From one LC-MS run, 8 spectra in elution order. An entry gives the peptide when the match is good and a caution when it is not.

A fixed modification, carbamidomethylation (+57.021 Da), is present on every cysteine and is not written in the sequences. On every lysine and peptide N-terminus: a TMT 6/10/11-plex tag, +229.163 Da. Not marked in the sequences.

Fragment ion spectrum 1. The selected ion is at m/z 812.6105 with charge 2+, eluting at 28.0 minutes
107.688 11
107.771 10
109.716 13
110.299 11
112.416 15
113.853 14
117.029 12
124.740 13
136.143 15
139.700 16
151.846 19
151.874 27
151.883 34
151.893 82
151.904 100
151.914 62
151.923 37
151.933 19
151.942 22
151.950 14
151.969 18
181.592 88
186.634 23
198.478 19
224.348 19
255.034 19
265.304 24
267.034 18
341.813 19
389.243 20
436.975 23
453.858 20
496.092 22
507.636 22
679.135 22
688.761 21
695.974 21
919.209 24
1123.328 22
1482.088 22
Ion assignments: no ion series assigned
Ranked matches: unassigned

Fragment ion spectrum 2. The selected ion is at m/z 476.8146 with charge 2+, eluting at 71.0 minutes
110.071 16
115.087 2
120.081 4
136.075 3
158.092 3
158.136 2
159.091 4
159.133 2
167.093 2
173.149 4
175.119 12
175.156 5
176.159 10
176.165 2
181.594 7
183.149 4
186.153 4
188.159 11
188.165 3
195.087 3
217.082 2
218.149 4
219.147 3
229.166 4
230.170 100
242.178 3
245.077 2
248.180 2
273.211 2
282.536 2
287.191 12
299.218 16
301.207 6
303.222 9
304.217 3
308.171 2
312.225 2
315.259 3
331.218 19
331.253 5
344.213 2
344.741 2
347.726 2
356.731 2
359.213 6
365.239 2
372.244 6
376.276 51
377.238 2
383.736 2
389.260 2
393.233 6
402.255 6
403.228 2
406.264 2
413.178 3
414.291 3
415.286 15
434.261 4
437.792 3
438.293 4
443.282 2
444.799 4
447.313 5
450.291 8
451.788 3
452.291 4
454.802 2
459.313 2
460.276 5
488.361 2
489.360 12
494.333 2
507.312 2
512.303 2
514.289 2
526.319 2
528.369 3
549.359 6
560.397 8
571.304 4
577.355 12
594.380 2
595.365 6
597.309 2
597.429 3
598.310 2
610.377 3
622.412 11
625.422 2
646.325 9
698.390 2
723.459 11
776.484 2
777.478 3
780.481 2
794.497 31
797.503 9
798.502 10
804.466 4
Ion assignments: no ion series assigned
Ranked matches: unidentified

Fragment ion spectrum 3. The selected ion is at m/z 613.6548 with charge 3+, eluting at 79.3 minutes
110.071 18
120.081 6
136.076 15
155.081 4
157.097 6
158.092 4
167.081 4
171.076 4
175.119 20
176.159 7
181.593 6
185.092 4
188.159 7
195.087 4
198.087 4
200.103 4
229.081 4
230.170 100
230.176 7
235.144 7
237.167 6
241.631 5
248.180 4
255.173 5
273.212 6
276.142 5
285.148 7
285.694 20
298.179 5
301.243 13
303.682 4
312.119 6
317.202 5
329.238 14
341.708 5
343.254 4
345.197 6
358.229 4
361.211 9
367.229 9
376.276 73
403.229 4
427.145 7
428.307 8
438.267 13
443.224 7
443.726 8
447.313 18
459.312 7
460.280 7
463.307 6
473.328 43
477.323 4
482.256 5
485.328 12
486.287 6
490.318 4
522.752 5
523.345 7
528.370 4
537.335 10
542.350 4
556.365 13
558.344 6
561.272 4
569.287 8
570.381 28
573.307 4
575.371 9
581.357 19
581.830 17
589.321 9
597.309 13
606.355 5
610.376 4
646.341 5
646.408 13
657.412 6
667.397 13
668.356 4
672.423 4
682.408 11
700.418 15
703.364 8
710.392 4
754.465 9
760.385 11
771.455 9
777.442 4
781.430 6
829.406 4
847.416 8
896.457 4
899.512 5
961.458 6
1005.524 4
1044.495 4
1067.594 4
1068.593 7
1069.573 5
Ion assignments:
376.28  y1+
777.44  y4+
329.24  b1+
961.46  b7+
1044.50  b8-H2O+
301.24  a1+
459.31  a3+
230.17  cleaved tag
Ranked matches:
1. VGTECQGTCLQK (confidence 25%)
2. something unlisted (confidence 75%)
Apparently also in the isolation window: VVGAGSAQGEPSPPK (3+, m/z 613.68): b2+ 428.31, y2+ 473.33, b3+ 485.33, b4+ 556.37, y3+ 570.38, y4+ 657.41, b6+ 700.42, y5+ 754.47, b7+ 771.46, b8+ 899.51, y8+ 1068.59

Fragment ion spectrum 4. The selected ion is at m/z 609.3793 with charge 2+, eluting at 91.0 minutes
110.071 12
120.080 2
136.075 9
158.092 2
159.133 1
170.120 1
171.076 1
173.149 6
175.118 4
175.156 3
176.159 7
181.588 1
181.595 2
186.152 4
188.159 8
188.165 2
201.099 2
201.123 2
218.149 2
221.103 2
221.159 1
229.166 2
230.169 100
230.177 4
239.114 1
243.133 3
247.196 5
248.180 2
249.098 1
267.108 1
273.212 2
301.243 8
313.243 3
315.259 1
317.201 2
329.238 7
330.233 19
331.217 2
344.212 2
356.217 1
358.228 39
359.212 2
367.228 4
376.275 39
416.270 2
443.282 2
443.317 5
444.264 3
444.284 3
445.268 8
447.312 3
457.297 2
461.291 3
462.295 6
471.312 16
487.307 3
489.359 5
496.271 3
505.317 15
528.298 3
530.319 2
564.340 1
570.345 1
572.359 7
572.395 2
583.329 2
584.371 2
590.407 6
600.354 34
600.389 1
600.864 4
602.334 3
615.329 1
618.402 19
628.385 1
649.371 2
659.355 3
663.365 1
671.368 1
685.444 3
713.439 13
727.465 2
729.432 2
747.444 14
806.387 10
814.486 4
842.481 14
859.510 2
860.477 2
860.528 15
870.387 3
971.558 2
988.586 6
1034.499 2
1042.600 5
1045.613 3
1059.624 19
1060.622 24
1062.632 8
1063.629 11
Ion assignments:
376.28  y1+
505.32  y2+
618.40  y3+
747.44  y4+
329.24  b1+
471.31  b3+
600.35  b4+
713.44  b5+
842.48  b6+
487.31  y2-H2O+
600.39  y3-H2O+
729.43  y4-H2O+
301.24  a1+
443.32  a3+
572.36  a4+
685.44  a5+
814.49  a6+
600.86  precursor-NH3++
230.17  cleaved tag
Ranked matches:
1. VAAELEK (confidence 45%)
2. something unlisted (confidence 55%)

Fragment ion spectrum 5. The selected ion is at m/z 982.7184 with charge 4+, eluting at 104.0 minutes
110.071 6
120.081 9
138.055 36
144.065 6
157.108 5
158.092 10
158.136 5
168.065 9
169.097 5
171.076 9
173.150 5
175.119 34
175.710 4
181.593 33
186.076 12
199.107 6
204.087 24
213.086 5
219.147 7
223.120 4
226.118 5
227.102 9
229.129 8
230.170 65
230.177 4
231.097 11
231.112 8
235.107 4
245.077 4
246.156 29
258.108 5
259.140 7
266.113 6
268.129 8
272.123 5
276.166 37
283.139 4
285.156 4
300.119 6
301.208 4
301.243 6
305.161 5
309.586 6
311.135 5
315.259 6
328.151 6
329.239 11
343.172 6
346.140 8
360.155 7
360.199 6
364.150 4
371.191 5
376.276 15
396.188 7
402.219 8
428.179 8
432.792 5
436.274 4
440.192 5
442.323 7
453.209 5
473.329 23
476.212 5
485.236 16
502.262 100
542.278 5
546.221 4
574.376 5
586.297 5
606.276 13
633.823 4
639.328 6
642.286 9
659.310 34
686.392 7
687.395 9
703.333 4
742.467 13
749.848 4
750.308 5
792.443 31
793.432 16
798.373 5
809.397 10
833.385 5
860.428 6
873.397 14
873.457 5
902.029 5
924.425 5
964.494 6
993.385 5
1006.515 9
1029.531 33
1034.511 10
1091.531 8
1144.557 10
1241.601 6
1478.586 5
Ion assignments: no ion series assigned
Ranked matches: unidentified

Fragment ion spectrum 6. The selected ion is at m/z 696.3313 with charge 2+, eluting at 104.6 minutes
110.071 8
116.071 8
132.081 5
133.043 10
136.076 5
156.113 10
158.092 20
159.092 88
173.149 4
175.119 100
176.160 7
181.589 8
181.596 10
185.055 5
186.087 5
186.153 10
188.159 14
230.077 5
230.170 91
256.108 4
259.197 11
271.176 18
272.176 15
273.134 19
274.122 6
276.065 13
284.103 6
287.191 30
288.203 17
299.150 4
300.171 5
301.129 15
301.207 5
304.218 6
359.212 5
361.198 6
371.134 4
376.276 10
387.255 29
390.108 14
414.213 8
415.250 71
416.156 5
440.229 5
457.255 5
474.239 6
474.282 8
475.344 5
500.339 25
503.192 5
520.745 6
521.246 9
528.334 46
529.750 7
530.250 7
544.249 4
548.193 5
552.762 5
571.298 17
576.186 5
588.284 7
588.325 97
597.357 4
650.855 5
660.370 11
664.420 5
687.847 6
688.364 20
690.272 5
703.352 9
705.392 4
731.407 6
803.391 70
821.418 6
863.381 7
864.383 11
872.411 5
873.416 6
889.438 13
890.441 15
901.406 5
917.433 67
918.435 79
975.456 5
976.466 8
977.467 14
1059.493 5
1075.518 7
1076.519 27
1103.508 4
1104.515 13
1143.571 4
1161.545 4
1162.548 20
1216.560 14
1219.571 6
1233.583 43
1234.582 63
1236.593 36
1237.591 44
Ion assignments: no ion series assigned
Ranked matches: unidentified
Part of the spectrum fits: GQLCDNWIR (2+, m/z 695.86): y1+ 175.12, y2+ 288.20, b2+ 415.25, y3+ 474.28, b3+ 528.33, y4+ 588.33, b4+ 688.36, y5+ 703.35, b5+ 803.39, y6+ 863.38, b6+ 917.43, y7+ 976.47, b7+ 1103.51

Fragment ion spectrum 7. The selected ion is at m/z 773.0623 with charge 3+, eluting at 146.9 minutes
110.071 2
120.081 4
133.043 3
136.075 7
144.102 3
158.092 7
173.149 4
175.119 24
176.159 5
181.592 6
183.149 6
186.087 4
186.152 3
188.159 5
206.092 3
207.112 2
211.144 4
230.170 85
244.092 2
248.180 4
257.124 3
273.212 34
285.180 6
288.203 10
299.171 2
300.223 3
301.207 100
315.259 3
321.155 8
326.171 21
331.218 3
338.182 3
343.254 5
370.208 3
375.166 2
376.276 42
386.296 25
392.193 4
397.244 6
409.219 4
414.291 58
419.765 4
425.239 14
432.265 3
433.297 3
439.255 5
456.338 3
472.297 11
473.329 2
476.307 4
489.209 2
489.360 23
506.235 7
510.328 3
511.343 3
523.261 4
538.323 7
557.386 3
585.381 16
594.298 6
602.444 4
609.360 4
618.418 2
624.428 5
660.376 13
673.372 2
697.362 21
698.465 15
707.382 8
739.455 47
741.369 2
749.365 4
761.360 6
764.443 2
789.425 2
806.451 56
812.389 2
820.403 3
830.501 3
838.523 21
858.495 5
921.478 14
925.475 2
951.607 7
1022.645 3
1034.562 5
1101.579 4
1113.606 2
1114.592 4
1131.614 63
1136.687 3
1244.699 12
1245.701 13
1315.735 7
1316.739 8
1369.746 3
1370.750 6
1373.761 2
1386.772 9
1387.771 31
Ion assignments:
175.12  y1+
288.20  y2+
761.36  y6+
343.25  b1+
472.30  b2+
585.38  b3+
698.47  b4+
858.50  b5+
1101.58  b7+
158.09  y1-NH3+
697.36  y6-CH4SO+
812.39  y7-CH4SO+
925.48  y8-CH4SO+
315.26  a1+
557.39  a3+
830.50  a5+
133.04  imm(C(cam))
230.17  cleaved tag
Ranked matches:
1. IELLCQDQVLDPNM(+15.99)DLR (confidence 75%)
2. something unlisted (confidence 25%)

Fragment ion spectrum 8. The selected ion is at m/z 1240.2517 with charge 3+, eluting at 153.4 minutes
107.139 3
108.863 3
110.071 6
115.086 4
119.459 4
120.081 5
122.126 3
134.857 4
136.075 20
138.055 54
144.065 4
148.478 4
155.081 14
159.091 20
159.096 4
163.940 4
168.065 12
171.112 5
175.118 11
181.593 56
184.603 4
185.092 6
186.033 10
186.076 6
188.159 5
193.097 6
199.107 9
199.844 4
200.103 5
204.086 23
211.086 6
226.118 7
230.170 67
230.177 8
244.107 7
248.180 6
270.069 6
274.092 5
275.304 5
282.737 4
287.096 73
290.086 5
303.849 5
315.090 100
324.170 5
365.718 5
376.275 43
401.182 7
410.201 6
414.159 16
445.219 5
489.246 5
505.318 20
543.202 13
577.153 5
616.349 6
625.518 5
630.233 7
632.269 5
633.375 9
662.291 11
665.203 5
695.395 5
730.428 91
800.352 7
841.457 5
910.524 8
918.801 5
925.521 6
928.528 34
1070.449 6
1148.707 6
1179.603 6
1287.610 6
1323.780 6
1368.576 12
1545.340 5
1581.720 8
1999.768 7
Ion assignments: no ion series assigned
Ranked matches: not identified

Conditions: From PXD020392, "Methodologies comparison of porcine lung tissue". Species: Sus scrofa domesticus. Sample details: material: lung tissue; tmt mix: control and hydrogen sulfide inhalation lung samples; fraction: fraction 4. Digest: trypsin. Run on Orbitrap Fusion Lumos, fragmented with HCD.